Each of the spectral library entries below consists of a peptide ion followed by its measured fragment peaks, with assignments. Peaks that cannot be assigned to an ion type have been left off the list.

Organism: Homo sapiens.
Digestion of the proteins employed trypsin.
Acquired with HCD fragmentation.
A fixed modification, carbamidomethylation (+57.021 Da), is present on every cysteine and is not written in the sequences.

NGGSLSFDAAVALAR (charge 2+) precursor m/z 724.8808
120.081 = 100% = imm F
175.119 = 69% = y(1)
1020.545 = 69% = y(10)
671.424 = 46% = y(7)
172.071 = 43% = b(2)
933.504 = 35% = y(9)
786.444 = 34% = y(8)
202.082 = 33% = int. GGS
298.111 = 14% = b(4)-H2O
316.125 = 14% = b(4)
229.093 = 13% = b(3)
242.149 = 12% = int. AAV
158.092 = 11% = y(1)-NH3
529.345 = 10% = y(5)
600.383 = 8% = y(6)
How sure: secure

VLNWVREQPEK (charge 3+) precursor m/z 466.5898
593.304 = 100% = y(9)²⁺
185.165 = 89% = a(2)
649.847 = 65% = y(10)²⁺
147.113 = 54% = y(1)
129.102 = 45% = y(1)-H2O
373.208 = 40% = y(3)
130.086 = 34% = y(1)-NH3
227.103 = 24% = int. PE
213.160 = 24% = b(2)
536.284 = 24% = y(8)²⁺
273.135 = 20% = int. NW-CO
885.480 = 17% = y(7)
584.792 = 14% = y(9)-NH3²⁺
159.092 = 13% = imm W
786.410 = 13% = y(6)
199.108 = 13% = int. PE-CO
228.134 = 12% = int. LN
101.071 = 10% = imm Q
443.245 = 9% = y(7)²⁺
258.143 = 9% = y(2)-H2O
102.055 = 9% = imm E
641.333 = 8% = y(10)-NH3²⁺
301.129 = 8% = int. NW
276.156 = 8% = y(2)
1071.562 = 7% = y(8)
How sure: secure

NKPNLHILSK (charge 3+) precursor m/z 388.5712
129.103 = 100% = y(1)-H2O
461.281 = 81% = y(8)²⁺
234.146 = 49% = y(2)
460.316 = 37% = y(4)
110.072 = 33% = imm H
184.109 = 33% = int. PN-CO
212.104 = 31% = int. PN
347.231 = 31% = y(3)
226.120 = 31% = b(2)-NH3
824.505 = 28% = y(7)
710.459 = 23% = y(6)
147.114 = 21% = y(1)
575.334 = 20% = int. PNLHI
597.377 = 20% = y(5)
130.087 = 19% = y(1)-NH3
352.697 = 19% = b(6)²⁺
251.152 = 14% = int. LH
325.189 = 13% = int. PNL
688.420 = 13% = int. PNLHIL
216.136 = 13% = y(2)-H2O
382.892 = 12% = precursor-NH3³⁺
364.237 = 11% = int. LHI
452.773 = 11% = y(8)-NH3²⁺
704.389 = 11% = b(6)
567.329 = 10% = b(5)
299.192 = 9% = y(5)²⁺
365.196 = 9% = int. NLH
550.302 = 9% = b(5)-NH3
452.277 = 8% = y(8)-H2O²⁺
223.157 = 7% = int. LH-CO
478.282 = 7% = int. NLHI
525.333 = 7% = y(9)²⁺
243.147 = 7% = b(2)
225.136 = 7% = b(2)-H2O
687.358 = 6% = b(6)-NH3
412.756 = 3% = y(7)²⁺
350.557 = 3% = y(9)³⁺
344.184 = 3% = b(6)-NH3²⁺
How sure: secure

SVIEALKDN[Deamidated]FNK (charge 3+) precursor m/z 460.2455
159.113 = 100% = a(2)
596.814 = 46% = y(10)²⁺
243.133 = 21% = int. IE
540.272 = 21% = y(9)²⁺
950.493 = 20% = y(8)
475.750 = 19% = y(8)²⁺
187.108 = 18% = b(2)
215.139 = 18% = int. IE-CO
129.102 = 17% = y(1)-H2O
314.171 = 16% = int. IEA
531.266 = 15% = y(9)-H2O²⁺
408.223 = 15% = y(3)
766.371 = 14% = y(6)
638.277 = 14% = y(5)
523.251 = 12% = y(4)
879.455 = 8% = y(7)
261.155 = 7% = y(2)
1079.536 = 7% = y(9)
147.113 = 6% = y(1)
933.461 = 5% = y(8)-NH3
244.130 = 4% = y(2)-NH3
440.232 = 4% = y(7)²⁺
130.086 = 4% = y(1)-NH3
383.689 = 4% = y(6)²⁺
932.477 = 4% = y(8)-H2O
506.224 = 3% = y(4)-NH3
242.186 = 3% = int. LK
749.348 = 2% = y(6)-NH3
621.251 = 2% = y(5)-NH3
620.264 = 2% = y(5)-H2O
427.254 = 2% = int. IEAL
201.086 = 2% = int. EA
646.348 = 2% = y(11)²⁺
748.359 = 2% = y(6)-H2O
1062.516 = 2% = y(9)-NH3
359.155 = 2% = int. KDN[Deamidated]
1061.525 = 2% = y(9)-H2O
173.092 = 2% = int. EA-CO
588.304 = 2% = y(10)-NH3²⁺
587.809 = 2% = y(10)-H2O²⁺
428.252 = 2% = int. ALKD
862.425 = 1% = y(7)-NH3
120.081 = 1% = imm F
How sure: secure

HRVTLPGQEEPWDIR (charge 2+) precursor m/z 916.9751
288.203 = 100% = y(2)
1545.742 = 42% = b(13)
686.362 = 17% = y(5)
175.120 = 13% = y(1)
908.462 = 12% = precursor-NH3²⁺
1147.585 = 12% = b(10)
110.072 = 9% = imm H
1226.589 = 9% = y(10)
294.168 = 7% = b(2)
607.364 = 6% = b(5)
815.410 = 5% = y(6)
1018.537 = 5% = b(9)
1539.766 = 5% = y(13)
277.142 = 5% = b(2)-NH3
579.375 = 4% = a(5)
1119.589 = 4% = a(10)
907.963 = 4% = precursor-H2O²⁺
1440.709 = 2% = y(12)
1528.724 = 2% = b(13)-NH3
399.169 = 2% = int. PWD
271.178 = 1% = y(2)-NH3
201.124 = 1% = int. VT
101.071 = 1% = imm Q
403.229 = 1% = y(3)
590.348 = 1% = b(5)-NH3
669.344 = 1% = y(5)-NH3
173.130 = 1% = int. VT-CO
How sure: secure